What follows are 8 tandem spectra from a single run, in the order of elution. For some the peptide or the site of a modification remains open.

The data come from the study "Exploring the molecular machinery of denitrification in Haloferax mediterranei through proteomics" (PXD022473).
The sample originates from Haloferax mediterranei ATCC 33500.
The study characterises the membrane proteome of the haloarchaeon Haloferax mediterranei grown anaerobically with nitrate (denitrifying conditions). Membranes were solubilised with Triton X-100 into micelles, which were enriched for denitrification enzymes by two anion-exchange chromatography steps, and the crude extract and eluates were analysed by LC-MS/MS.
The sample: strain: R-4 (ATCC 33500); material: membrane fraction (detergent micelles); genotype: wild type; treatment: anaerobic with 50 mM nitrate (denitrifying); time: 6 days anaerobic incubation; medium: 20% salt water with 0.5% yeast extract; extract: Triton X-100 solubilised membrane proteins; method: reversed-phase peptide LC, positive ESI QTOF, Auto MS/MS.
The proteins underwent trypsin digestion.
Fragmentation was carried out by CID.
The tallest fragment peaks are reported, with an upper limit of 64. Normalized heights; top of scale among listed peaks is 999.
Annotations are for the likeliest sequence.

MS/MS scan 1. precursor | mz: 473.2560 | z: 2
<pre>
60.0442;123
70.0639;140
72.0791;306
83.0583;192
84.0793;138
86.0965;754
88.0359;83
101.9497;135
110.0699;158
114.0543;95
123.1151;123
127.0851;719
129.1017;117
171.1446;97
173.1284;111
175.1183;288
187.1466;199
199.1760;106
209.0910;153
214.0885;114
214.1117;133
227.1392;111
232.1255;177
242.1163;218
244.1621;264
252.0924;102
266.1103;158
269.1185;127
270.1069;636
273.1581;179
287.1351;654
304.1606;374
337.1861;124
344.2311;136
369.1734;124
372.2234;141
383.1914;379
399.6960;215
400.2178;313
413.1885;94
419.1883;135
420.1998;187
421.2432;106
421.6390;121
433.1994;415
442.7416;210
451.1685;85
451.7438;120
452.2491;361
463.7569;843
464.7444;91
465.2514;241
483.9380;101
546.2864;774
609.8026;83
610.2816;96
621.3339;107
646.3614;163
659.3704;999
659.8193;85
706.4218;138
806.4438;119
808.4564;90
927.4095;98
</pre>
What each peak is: L/I immonium at 86.10 | y1 at 175.12 | b2-NH3 at 270.11 | b2 at 287.14 | y2 at 304.16 | a3 at 372.22 | b3-NH3 at 383.19 | b3 at 400.22 | y3 at 433.20 | y4 at 546.29 | y5 at 659.37
Interpretation: DK[Carbamyl]ILEER (leaning, 80%) or [Carbamyl]-DKILEER (doubtful, 10%)
The fragments leave the site open.

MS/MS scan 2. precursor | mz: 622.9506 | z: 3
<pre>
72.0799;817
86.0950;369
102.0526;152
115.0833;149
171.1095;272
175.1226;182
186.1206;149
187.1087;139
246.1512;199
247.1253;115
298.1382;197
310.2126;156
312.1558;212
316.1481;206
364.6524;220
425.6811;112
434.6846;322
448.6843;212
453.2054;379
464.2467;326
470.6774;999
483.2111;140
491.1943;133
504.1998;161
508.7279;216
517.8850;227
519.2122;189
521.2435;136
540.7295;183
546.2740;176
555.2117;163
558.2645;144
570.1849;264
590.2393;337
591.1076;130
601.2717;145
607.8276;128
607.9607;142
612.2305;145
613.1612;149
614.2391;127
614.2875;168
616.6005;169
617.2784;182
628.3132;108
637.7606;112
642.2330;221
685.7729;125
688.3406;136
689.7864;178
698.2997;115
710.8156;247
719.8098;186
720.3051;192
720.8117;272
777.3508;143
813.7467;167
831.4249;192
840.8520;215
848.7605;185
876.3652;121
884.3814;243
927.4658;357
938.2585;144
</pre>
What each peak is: V immonium at 72.08 | L/I immonium at 86.10 | b2 at 187.11 | y2 at 246.15 | b3-H2O at 298.14 | b3 at 316.15 | y9^2 at 464.25 | y10^2 at 540.73 | y4 at 546.27 | b5 at 558.26 | p-NH3^3 at 617.28 | y6 at 688.34 | y13^2 at 719.81 | y13^2 13C at 720.31 | y13^2 13C2 at 720.81 | y15^2 at 840.85 | y16^2 at 884.38 | y9 at 927.47
Interpretation: VSEIEQTDPAAAAYHAR plus a calcium ion in place of two protons (+37.947 Da), site not determined (fairly confident, 90%)

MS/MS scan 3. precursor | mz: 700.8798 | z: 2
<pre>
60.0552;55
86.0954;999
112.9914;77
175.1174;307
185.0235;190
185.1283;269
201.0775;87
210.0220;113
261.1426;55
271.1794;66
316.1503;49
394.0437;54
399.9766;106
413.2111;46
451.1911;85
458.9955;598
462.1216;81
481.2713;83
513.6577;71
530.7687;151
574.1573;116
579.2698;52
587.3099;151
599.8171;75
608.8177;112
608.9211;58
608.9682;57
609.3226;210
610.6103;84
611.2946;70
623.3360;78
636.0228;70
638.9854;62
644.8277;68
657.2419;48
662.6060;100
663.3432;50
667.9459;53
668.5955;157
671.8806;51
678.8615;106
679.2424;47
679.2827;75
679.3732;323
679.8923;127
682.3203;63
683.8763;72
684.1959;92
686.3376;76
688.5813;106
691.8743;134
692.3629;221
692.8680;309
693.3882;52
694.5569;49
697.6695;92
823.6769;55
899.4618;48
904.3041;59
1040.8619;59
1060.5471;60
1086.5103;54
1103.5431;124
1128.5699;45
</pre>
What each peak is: no assignments
Interpretation: unidentified

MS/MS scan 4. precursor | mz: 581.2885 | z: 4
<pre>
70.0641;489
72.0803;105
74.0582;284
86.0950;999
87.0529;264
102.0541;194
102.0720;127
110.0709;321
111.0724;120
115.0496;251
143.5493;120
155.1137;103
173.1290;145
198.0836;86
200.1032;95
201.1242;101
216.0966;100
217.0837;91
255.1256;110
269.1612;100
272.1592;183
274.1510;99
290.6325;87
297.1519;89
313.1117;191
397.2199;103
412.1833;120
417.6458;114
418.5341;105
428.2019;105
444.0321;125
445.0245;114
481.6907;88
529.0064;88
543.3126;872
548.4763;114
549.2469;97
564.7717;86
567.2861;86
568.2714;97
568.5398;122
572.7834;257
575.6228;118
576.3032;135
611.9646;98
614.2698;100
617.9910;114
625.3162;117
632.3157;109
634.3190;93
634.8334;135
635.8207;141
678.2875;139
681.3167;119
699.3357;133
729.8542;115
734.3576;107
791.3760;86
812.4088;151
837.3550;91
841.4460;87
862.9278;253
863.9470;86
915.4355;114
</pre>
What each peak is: P immonium at 70.06 | V immonium at 72.08 | y1^2 at 74.06 | L/I immonium at 86.10 | E immonium at 102.05 | H immonium at 110.07 | b2 at 115.05 | internal TV-CO at 173.13 | b3-H2O at 198.08 | internal TV at 201.12 | b3 at 216.10 | internal PK[Carbamyl] at 269.16 | y5^2 at 272.16 | b4-H2O at 297.15 | b5-H2O at 412.18 | y5 at 543.31 | y15^3 at 575.62 | y11-H2O^2 at 625.32 | y11^2 at 634.32 | b8-H2O at 681.32 | b8 at 699.34 | b9 at 812.41 | y15^2 at 862.93
Interpretation: GGTVDPATLNEHPK[Carbamyl]FGDPGIEK (doubtful, 30%)

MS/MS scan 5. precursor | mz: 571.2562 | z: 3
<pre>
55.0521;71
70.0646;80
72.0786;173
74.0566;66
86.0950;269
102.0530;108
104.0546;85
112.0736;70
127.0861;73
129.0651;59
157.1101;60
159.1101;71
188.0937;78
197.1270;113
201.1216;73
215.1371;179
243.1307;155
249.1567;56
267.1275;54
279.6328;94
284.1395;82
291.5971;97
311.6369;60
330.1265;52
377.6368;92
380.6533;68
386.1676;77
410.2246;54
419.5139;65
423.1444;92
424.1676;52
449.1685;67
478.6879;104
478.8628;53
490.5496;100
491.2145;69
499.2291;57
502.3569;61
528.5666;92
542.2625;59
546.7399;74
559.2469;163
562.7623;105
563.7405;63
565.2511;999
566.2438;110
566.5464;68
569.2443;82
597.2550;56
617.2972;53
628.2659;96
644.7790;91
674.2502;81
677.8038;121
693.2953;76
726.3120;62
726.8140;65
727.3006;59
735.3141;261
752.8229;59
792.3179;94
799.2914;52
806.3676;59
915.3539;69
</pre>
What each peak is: no assignments
Interpretation: no reliable match

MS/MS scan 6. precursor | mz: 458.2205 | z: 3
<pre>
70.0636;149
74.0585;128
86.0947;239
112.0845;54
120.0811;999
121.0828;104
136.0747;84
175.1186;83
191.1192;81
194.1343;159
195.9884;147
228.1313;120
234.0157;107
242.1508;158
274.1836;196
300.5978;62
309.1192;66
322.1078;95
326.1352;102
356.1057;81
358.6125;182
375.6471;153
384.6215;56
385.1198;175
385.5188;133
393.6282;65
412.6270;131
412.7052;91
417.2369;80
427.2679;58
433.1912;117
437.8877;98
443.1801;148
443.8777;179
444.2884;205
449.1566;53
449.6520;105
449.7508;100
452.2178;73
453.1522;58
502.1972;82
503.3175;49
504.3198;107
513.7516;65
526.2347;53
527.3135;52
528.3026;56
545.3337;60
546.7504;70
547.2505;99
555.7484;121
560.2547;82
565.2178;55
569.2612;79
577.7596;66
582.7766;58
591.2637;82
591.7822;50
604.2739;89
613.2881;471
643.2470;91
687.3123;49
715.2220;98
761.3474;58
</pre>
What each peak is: T immonium at 74.06 | L/I immonium at 86.09 | R-NH3 immonium at 112.08 | F immonium at 120.08 | F immonium 13C at 121.08 | y1 at 175.12 | a2 at 191.12 | y3^2 at 194.13 | y2 at 274.18 | y4-NH3 at 427.27 | y4 at 444.29 | p-H2O^3 at 452.22 | y5-NH3 at 528.30 | y5 at 545.33 | y10-NH3^2 at 569.26 | y10^2 at 577.76 | y11-H2O^2 at 604.27 | y11^2 at 613.29 | b6 at 715.22
Interpretation: FAEVDDITGIVR, carrying a calcium ion in place of two protons (+37.947 Da) at an undetermined site (fairly confident, 90%)

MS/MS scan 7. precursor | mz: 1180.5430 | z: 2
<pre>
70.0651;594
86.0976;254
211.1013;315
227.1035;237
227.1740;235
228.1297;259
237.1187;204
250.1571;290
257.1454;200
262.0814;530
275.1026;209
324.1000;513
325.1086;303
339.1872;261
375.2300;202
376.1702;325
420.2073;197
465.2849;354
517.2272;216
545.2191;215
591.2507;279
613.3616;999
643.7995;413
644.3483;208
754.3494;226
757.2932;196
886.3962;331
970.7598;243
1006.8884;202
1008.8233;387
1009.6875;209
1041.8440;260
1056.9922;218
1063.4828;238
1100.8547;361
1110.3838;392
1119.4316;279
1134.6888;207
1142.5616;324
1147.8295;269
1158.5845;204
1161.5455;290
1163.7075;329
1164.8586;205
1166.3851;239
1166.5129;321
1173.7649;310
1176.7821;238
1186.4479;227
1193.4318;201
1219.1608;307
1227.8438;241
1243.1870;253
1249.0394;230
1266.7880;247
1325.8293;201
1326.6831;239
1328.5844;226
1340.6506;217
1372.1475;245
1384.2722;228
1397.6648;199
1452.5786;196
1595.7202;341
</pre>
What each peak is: P immonium at 70.07 | L/I immonium at 86.10 | b2 at 324.10 | y5 at 613.36 | b6 at 757.29 | y10 at 1142.56 | y12 at 1326.68
Interpretation: YC[Carbamidomethyl]TQFGFEALDADDLPEVLR via the M+1 peak (doubtful, 25%) or YC[Carbamidomethyl]TQ[Deamidated]FGFEALDADDLPEVLR (doubtful, 15%)
The 1 Da shift has two readings: isotope or deamidation.

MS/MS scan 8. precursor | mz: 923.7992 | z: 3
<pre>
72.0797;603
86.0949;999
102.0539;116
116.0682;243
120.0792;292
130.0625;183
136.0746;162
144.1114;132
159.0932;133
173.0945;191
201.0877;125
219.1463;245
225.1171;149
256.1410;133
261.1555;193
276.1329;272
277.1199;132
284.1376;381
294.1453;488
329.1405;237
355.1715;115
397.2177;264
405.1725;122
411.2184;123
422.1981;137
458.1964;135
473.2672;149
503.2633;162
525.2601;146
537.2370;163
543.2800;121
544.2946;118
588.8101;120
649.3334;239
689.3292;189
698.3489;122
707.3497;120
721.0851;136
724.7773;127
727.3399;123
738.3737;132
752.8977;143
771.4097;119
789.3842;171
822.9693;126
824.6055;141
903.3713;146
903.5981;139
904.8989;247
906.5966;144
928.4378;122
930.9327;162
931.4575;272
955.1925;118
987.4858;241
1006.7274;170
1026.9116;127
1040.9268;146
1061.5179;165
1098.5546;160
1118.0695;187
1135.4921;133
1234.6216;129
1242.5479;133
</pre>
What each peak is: L/I immonium at 86.09 | a1 at 102.05 | F immonium at 120.08 | W immonium at 159.09 | a2 at 173.09 | b2 at 201.09 | y2-H2O at 276.13 | y2-NH3 at 277.12 | y2 at 294.15 | y3-NH3 at 405.17 | y3 at 422.20 | internal FLNQ at 503.26 | b5-H2O at 525.26 | b5 at 543.28 | internal PWIF at 544.29 | y5 at 649.33 | b15^2 at 789.38 | b9 at 928.44 | b17^2 at 930.93 | b18^2 at 987.49 | y21^2 at 1234.62
Interpretation: EATLQEANALAHEQAPWIFLNQQF (fairly confident, 90%)
Theoretical neutral mass: 2768.3558 Da; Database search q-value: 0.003